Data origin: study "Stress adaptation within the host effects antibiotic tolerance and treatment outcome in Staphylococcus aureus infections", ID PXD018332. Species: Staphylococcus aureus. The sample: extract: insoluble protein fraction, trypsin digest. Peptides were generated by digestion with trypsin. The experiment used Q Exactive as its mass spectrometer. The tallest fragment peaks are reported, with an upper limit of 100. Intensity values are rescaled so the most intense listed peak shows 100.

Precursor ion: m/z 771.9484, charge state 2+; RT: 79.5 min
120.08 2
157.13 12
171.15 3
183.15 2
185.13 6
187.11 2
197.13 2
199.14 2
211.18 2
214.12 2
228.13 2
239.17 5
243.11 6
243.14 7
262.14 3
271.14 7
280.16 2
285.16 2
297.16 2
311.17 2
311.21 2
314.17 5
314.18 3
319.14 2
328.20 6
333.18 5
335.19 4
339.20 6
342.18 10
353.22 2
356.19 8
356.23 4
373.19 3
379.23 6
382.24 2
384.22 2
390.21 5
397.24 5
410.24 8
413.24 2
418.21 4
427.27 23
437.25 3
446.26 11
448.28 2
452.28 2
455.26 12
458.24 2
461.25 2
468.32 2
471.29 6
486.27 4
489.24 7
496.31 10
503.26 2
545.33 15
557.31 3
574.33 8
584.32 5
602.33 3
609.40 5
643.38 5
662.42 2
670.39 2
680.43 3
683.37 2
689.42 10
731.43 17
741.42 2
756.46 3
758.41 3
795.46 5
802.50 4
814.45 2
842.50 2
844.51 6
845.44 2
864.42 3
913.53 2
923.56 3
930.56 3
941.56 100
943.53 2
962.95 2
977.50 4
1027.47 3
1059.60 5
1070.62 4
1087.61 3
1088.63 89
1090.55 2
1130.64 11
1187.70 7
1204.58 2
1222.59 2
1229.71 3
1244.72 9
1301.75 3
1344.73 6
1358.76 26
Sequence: ALGGGVFPISVVLADK - 99%
Modifications: none
Theoretical neutral mass: 1541.8817 Da
Precursor mass error: +0.3 ppm
Share of listed intensity explained: 66%
Bond coverage: 12 of 15
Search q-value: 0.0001
Protein's organism: Staphylococcus aureus
Neutral mass: 1541.882 Da
Annotation:
120.08 → F immonium
157.13 → a2
171.15 → int(VV-28)
185.13 → b2
187.11 → int(SV)
199.14 → int(VV)
214.12 → int(GGV)
228.13 → int(LGG)
262.14 → y2
271.14 → int(GGGV)
285.16 → int(LGGG)
328.20 → a5
333.18 → y3
356.19 → b5
397.24 → int(PISV)
427.27 → a6
437.25 → b6-18
446.26 → y4
455.26 → b6
471.29 → y9^2
496.31 → int(PISVV)
545.33 → y5
574.33 → a7
584.32 → b7-18
602.33 → b7
609.40 → int(PISVVL)
731.43 → y7
844.51 → y8
923.56 → y9-18
941.56 → y9
1070.62 → y10-18
1088.63 → y10
1187.70 → y11
1244.72 → y12
1301.75 → y13
1358.76 → y14